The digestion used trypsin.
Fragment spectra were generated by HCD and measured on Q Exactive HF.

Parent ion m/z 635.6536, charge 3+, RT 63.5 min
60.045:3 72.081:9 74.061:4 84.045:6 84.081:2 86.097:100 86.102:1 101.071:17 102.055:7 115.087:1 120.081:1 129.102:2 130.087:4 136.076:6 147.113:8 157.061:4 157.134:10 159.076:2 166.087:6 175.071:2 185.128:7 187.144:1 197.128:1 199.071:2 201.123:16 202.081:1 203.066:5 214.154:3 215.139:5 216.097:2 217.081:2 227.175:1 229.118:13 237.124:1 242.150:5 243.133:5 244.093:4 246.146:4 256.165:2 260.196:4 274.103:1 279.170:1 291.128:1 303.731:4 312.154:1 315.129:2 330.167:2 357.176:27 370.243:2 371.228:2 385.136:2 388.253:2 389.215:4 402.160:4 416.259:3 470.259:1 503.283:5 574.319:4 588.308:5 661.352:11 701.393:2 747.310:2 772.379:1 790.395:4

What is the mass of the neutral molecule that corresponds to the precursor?
The neutral mass is 1903.939 Da, from (m/z − 1.00728) × 3.

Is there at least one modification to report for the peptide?
No, none.

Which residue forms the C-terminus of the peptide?
The residue is lysine (K).

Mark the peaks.
86.097 Imm-L/I; 357.176 int. DQI; 101.071 Imm-Q; 661.352 y6; 157.134 int. LA-CO; 147.113 y1; 185.128 int. LA; 102.055 Imm-E; 84.045 Imm-E-H2O; 243.133 int. EL; 215.139 int. EL-CO; 242.150 int. QI; 203.066 b2; 503.283 y4; 74.061 y1^2; 402.160 int. SADQ; 574.319 y5; 244.093 int. DQ; 790.395 y7; 130.087 y1-NH3; 260.196 y2; 60.045 a1; 214.154 int. QI-CO; 129.102 y1-H2O; 388.253 y3; 371.228 y3-NH3; 256.165 int. LAA; 747.310 b7; 175.071 a2; 217.081 int. DT; 84.081 Imm-K-NH3; 330.167 int. SEL; 199.071 int. DT-H2O; 315.129 int. ADQ; 159.076 int. SA; 216.097 int. TN; 370.243 y3-H2O; 202.081 int. NS; 772.379 y7-H2O; 227.175 int. LL; 312.154 int. SEL-H2O; 274.103 int. SAD

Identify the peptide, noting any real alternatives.
SDTNSELLAALESADQIK
Confidence: 99%

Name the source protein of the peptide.
Ribosomal protein S1 (RpsA) (R53137_KAKDMLNK_00085, A0ABN9YIH6), residues 2 to 19; number of other genes with the same peptide: 1.

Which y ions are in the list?
y1, y2, y3, y4, y5, y6 and y7.

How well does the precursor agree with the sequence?
We calculate m/z 635.6531, so the error is +0.8 ppm.